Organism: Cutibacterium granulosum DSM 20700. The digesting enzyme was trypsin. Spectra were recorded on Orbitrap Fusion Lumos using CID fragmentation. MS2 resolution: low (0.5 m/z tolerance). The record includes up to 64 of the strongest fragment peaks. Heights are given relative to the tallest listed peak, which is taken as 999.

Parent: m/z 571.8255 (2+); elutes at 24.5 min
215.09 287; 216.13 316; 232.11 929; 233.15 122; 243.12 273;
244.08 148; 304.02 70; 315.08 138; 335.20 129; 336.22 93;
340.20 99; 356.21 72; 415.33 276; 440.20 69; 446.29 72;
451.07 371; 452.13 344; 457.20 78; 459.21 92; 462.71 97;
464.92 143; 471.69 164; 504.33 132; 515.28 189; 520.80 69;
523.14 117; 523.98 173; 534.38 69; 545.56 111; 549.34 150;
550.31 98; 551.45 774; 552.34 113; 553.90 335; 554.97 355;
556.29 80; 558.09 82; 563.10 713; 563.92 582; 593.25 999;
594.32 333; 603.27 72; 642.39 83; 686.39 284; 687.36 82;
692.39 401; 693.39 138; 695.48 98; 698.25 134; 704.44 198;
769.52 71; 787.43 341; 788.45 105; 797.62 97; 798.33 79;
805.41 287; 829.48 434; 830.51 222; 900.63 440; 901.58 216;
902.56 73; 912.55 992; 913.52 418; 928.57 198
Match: LELTHTITSK
Reliability: 99%
Modifications: none; Monoisotopic mass: 1141.6343 Da; Precursor mass error: +1.9 ppm; Intensity explained: 26%; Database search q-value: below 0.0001; Measured neutral mass: 1141.636 Da; Stretches of unproven order: T8-K10
Annotated peaks:
- y3, 335.20
- y5, 549.34
- y6, 686.39
- y7, 787.43
- y8, 900.63
- y8(2+), 451.07
- y9(2+), 515.28
- b2, 243.12
- b3, 356.21
- b4, 457.20
- b6, 695.48
- y7-H2O, 769.52
- b4-NH3, 440.20
- a2, 215.09
- parent-H2O(2+), 563.10
- y6 isotope, 687.36
- y7 isotope, 788.45
- y8 isotope, 901.58